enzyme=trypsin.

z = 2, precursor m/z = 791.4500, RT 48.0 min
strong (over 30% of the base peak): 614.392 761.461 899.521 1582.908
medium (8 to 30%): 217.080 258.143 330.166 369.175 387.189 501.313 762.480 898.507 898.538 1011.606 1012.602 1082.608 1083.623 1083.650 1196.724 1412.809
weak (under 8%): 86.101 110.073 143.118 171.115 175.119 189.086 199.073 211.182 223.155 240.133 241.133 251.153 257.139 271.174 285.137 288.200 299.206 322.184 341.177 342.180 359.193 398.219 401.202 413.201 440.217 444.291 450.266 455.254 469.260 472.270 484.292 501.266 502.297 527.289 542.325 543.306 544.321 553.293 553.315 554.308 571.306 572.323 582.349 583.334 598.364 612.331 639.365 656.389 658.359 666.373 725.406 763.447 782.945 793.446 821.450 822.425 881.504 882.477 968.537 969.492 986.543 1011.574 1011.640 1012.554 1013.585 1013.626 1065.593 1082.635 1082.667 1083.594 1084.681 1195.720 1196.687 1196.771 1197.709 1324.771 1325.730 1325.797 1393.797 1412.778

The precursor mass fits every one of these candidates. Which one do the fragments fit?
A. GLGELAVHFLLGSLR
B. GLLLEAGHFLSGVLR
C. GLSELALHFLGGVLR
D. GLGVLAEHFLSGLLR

C (GLSELALHFLGGVLR).

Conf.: very high
Fragment ions:
110.07 → imm H
143.12 → a2
171.12 → b2
175.12 → y1
240.13 → b3-H2O
258.14 → b3
271.17 → y2-NH3
288.20 → y2
322.18 → internal ALH
330.17 → internal LSE
359.19 → a4
369.18 → b4-H2O
387.19 → b4
398.22 → internal LHF
401.20 → internal SELA
444.29 → y4
484.29 → y5-NH3
501.31 → y5
553.29 → b6-H2O
571.31 → b6
598.36 → y11²⁺
614.39 → y6
666.37 → b7-H2O
761.46 → y7
782.95 → precursor-NH3²⁺
821.45 → b8
881.50 → y8-NH3
898.54 → y8
968.54 → b9
1011.61 → y9
1082.64 → y10
1195.72 → y11
1324.77 → y12
1393.80 → y13-H2O